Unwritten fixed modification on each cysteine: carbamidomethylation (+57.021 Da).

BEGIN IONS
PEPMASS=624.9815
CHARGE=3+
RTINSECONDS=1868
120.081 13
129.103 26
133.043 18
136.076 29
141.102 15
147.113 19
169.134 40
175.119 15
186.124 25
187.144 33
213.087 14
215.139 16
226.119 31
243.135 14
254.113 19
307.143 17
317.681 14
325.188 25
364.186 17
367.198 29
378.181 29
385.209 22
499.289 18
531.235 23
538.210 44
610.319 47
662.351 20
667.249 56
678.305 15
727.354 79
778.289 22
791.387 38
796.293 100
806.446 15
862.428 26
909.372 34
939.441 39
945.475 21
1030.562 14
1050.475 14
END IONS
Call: (+27.99)-DKLPQPVQPDPVSHCK - leaning
Measured neutral mass: 1871.923 Da
Fragment matches:
727.354  y6
610.319  b5
939.441  y8
367.198  b3-H2O
129.103  y1-H2O
325.188  internal QPV
531.235  y4
385.209  b3
147.113  y1
254.113  b2-H2O
133.043  imm(C(cam))
307.143  y2
364.186  y6 2+
806.446  b7
1050.475  y9-NH3

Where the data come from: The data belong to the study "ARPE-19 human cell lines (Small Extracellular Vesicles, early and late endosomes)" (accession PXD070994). This sample is of Homo sapiens origin. Experimental condition: strain: ARPE-19; material: small extracellular vesicles. Digestion of the proteins employed trypsin. Acquisition instrument: Q Exactive HF.